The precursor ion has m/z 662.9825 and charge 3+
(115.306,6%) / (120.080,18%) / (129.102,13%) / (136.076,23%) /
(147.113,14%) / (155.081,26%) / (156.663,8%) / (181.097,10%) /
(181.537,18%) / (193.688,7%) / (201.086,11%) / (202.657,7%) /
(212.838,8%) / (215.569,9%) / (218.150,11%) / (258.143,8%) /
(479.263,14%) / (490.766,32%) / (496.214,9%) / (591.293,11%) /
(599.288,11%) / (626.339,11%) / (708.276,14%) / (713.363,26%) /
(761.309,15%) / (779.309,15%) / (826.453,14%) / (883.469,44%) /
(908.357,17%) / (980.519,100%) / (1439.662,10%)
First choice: SMM[Oxidation]N[Deamidated]GGLAEVPGLSFNFAK (prob. 0.55) or SM[Oxidation]MN[Deamidated]GGLAEVPGLSFNFAK (prob. 0.40)
Source protein: Peroxisomal multifunctional enzyme type 2 (Hsd17b4, P51660); Residues: 384-402; Observed mass: 1985.926 Da
Interpreted peaks, assuming the first:
(115.306,6%) "unassigned" / (120.080,18%) "Imm-F" / (129.102,13%) "y1-18" / (136.076,23%) "unassigned" /
(147.113,14%) "y1" / (155.081,26%) "internal-PG" / (156.663,8%) "unassigned" / (181.097,10%) "unassigned" /
(181.537,18%) "unassigned" / (193.688,7%) "unassigned" / (201.086,11%) "internal-AE" / (202.657,7%) "unassigned" /
(212.838,8%) "unassigned" / (215.569,9%) "unassigned" / (218.150,11%) "y2" / (258.143,8%) "internal-GLS" /
(479.263,14%) "y4" / (490.766,32%) "y9^2+" / (496.214,9%) "unassigned" / (591.293,11%) "unassigned" /
(599.288,11%) "unassigned" / (626.339,11%) "y5" / (708.276,14%) "b7" / (713.363,26%) "y6" /
(761.309,15%) "b8-18" / (779.309,15%) "b8" / (826.453,14%) "y7" / (883.469,44%) "y8" /
(908.357,17%) "b9" / (980.519,100%) "y9" / (1439.662,10%) "unassigned"

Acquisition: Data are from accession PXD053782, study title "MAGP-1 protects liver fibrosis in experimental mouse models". Source organism: Mus musculus. The sample: material: liver extracellular matrix scaffold; genotype: wild type (Mfap2+/+ littermate); treatment: carbon tetrachloride (CCl4) injection; time: 8 weeks of CCl4; extract: decellularized insoluble matrix, in-solution digest. Protein cleavage by trypsin. Data were collected with HCD fragmentation on LTQ Orbitrap Elite.